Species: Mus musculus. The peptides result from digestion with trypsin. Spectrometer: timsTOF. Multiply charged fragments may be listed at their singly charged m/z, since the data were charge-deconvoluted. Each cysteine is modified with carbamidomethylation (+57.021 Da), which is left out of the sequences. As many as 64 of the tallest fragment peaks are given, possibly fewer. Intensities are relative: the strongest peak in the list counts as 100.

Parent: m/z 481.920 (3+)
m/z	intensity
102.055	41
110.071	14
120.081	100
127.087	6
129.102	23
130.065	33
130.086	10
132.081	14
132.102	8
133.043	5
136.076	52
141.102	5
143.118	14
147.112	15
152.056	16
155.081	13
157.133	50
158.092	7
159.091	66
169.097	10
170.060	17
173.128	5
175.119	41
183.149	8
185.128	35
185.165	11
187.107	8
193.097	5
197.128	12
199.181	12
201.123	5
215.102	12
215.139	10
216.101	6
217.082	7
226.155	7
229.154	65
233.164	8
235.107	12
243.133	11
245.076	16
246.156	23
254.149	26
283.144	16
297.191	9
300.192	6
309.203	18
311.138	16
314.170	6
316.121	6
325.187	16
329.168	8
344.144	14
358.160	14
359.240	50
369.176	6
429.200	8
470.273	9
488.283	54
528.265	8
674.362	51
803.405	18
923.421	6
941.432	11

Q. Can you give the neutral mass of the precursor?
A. Evaluating 3 × (m/z − 1.00728) gives 1442.738 Da.

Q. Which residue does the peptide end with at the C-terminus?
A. It is arginine (R).

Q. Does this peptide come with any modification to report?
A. None to report.

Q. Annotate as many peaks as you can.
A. 175.119 y(1); 246.156 y(2); 359.240 y(3); 488.283 y(4); 674.362 y(5); 803.405 y(6); 185.128 b(2); 528.265 b(5); 158.092 y(1)-NH3; 470.273 y(4)-H2O; 329.168 y(5)-NH3 2+; 157.133 a(2); 314.170 internal-EIA; 344.144 internal-VDE; 358.160 internal-DEL; 102.055 immonium E; 159.091 immonium W

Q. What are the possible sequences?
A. ALVDELEWEIAR
How sure: secure

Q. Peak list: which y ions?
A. y1, y2, y3, y4, y5 and y6.

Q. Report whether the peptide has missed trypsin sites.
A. None were missed.